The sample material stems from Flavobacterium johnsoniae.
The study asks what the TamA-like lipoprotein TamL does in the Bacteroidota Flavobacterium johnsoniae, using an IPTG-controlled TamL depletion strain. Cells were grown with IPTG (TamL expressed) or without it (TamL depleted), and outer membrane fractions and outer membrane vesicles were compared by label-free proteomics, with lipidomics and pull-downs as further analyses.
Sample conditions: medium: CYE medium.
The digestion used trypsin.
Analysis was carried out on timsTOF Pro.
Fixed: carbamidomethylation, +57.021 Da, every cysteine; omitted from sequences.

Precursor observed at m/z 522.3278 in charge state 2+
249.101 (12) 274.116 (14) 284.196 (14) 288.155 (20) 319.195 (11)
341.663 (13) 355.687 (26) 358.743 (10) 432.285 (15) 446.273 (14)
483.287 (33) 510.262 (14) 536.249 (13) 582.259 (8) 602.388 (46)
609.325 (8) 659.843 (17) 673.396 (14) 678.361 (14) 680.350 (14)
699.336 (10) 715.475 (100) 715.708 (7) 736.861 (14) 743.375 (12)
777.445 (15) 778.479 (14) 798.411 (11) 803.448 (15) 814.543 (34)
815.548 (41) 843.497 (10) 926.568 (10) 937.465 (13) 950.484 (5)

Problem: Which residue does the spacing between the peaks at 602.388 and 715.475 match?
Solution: Gap of 113.087 observed, consistent with residue mass 113.084 for leucine or isoleucine (L/I).

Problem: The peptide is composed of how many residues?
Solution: Residue count: 10.

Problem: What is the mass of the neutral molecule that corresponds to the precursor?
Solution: Applying (m/z − 1.00728) × 2 yields 1042.641 Da.

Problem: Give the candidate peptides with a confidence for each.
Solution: TQVIGILATK
Conf.: near certain

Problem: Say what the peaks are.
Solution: 284.196: int(IGI) | 319.195: y3 | 432.285: y4 | 602.388: y6 | 715.475: y7 | 778.479: b8-H2O | 814.543: y8

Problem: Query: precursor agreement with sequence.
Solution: The computed m/z is 522.3266; the error is therefore +2.3 ppm.

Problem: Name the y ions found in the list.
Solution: y3, y4, y6, y7 and y8.